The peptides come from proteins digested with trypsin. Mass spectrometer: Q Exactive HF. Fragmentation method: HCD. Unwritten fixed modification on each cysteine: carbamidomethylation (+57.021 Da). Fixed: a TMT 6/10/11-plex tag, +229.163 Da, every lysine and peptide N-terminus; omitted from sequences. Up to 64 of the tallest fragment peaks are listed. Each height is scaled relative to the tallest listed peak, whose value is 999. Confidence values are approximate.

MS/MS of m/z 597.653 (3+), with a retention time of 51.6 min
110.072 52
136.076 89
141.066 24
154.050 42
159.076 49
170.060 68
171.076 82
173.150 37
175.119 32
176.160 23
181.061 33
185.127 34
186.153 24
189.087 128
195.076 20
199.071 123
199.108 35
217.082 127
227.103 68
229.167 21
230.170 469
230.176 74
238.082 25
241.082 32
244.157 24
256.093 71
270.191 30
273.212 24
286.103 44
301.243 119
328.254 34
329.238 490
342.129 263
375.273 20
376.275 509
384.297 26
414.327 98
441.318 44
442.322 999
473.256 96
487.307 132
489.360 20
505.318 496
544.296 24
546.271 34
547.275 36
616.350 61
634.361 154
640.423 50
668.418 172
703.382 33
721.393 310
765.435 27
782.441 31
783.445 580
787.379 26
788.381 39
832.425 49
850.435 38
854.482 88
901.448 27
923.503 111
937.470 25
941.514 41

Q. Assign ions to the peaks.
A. 141.066 int(AS-H2O); 159.076 int(AS); 189.087 int(SE-CO); 199.071 int(SE-H2O); 199.108 int(PE-CO); 217.082 int(SE); 227.103 int(PE); 230.170 whole tag; 244.157 y2-H2O++; 301.243 a1; 329.238 b1; 342.129 int(PED); 376.275 y1; 414.327 a2; 442.322 b2; 487.307 y2-H2O; 505.318 y2; 616.350 y3-H2O; 634.361 y3; 640.423 a4; 668.418 b4; 703.382 y4-H2O; 721.393 y4; 765.435 b5-H2O; 783.445 b5; 832.425 y5-H2O; 850.435 y5; 854.482 b6; 923.503 b7-H2O; 937.470 y6; 941.514 b7

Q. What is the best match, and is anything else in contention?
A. VIPEDASESEEK
Match confidence: confident
Next best: none found